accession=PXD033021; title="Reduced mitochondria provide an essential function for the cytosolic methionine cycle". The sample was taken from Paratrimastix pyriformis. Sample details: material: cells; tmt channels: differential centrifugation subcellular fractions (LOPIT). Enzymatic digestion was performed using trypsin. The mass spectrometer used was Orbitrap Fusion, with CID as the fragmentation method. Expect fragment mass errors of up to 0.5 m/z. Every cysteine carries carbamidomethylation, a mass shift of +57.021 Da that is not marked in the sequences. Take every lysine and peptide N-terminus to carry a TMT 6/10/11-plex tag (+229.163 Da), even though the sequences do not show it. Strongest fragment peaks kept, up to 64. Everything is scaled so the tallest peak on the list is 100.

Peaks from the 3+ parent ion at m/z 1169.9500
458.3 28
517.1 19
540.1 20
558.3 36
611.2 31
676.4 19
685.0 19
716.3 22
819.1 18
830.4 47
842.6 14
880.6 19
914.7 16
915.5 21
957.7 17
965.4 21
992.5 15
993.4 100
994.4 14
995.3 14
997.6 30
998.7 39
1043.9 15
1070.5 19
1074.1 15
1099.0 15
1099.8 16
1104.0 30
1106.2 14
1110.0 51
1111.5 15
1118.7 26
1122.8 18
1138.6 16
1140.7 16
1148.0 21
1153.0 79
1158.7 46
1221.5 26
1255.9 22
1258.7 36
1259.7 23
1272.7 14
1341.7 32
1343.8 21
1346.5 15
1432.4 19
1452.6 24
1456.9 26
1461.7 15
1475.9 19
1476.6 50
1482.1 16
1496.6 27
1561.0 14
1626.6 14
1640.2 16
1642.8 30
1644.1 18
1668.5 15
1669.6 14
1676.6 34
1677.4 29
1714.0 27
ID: SAEQANYPMFLLSLAGELANNEKPSQAR
Reliability: very high, 99%
Modifications: only the fixed ones
Elemental formula: C148[13C]8H249N39[15N]2O48S
Mass error: +1.4 ppm
Explained intensity: 40%
Bond coverage: 17 of 27
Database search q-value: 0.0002
Taxon: Paratrimastix pyriformis
Peak assignments: b7 at 993.4, b6 at 830.4, y8 at 1158.7, y5 at 558.3, y13 at 1642.8, y6^2 at 458.3, y25^2 at 1496.6, y14 at 1714.0, b19^2 at 1118.7, y11 at 1456.9, b9 at 1221.5, b5 at 716.3, y6 at 915.5, y10 at 1343.8, b3 at 517.1, b23^2 at 1475.9, y18^2 at 1070.5, y24^2 at 1432.4, y16^2 at 957.7, b18-H2O^2 at 1074.1, b7 iso1 at 994.4, y26^2 at 1561.0, y9 at 1272.7